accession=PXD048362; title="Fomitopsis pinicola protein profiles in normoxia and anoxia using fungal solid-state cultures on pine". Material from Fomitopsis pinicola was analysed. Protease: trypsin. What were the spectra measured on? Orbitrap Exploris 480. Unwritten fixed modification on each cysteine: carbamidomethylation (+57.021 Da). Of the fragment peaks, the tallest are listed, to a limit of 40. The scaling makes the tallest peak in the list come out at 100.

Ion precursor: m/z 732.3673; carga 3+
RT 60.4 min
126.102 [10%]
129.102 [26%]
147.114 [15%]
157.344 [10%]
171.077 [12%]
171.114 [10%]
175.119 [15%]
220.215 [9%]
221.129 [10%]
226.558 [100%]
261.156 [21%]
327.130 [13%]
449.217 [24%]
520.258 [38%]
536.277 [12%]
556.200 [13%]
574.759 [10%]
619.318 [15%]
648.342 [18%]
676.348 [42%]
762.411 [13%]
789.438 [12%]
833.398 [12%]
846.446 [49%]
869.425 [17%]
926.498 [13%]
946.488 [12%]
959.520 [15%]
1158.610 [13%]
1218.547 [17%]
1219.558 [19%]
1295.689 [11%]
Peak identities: y1 147.114, y3 261.156, y5 449.217, y6 520.258, y7 619.318, y8 676.348, y9 789.438, y10 846.446, y11 959.520, y14 1158.610, y15 1295.689, y15²⁺ 648.342, y1-H2O 129.102, b3-H2O 327.130, b5-H2O 556.200, b11-NH3²⁺ 574.759, b12-H2O 1218.547, b12-NH3 1219.558, int(LG) 171.114
Proposed peptides: {"ESQNDVVQHGAALGLGVAGMGGK": "almost certain"}
PTMs: none
Mass error: +0.0 ppm
Matched intensity: 61%
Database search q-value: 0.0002
Residues the ladder does not order: E1-Q8, G10-A12, G19-M20